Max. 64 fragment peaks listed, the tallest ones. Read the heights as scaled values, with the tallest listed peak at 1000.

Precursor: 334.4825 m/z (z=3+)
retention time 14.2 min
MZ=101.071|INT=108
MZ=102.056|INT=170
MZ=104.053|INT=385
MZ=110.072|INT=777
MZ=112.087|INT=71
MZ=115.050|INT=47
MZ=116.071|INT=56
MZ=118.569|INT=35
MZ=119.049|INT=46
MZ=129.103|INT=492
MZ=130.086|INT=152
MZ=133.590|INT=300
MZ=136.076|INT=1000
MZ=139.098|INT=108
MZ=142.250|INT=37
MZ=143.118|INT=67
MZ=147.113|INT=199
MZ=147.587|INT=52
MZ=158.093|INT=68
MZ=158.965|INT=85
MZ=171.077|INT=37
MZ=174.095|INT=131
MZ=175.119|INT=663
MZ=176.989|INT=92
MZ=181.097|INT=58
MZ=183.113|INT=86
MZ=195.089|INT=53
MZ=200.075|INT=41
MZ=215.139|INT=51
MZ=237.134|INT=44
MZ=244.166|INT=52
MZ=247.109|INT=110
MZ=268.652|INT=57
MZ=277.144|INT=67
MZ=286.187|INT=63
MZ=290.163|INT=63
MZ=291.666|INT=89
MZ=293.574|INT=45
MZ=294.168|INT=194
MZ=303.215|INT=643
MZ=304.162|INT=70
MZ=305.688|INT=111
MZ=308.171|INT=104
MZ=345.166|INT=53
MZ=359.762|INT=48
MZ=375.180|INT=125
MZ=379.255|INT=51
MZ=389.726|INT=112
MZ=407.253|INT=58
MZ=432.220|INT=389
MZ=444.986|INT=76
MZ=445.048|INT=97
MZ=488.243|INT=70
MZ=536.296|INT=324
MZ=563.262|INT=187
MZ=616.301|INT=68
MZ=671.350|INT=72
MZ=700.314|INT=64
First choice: M(+15.99)PGHMGAER
How sure: 95%
Calculated monoisotopic mass: 1000.4219 Da | Precursor error: +3.8 ppm | Cleavages seen: 5 of 8 | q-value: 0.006 | Protein match: Large ribosomal subunit protein uL3 (rplC, A0AA87NT12) | Position in protein: 158-166 | Observed mass: 1000.426 Da | Order not fixed by the main ion series: M1-G3, G6-A7
Explained peaks:
- 110.072: immonium H
- 175.119: y1
- 432.220: y4
- 104.053: immonium M
- 563.262: y5
- 102.056: immonium E
- 375.180: b4-CH4SO
- 112.087: immonium R-NH3
- 304.162: y2
- 158.093: y1-NH3
- 700.314: y6
- 181.097: b2-CH4SO

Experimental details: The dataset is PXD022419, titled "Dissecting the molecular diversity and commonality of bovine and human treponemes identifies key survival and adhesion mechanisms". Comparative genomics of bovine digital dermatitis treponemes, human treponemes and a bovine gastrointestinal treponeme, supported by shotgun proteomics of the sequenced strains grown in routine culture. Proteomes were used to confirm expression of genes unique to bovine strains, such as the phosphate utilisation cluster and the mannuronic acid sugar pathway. Sample details: material: cell pellet. Proteolysis was carried out with trypsin. Spectra were acquired on Q Exactive.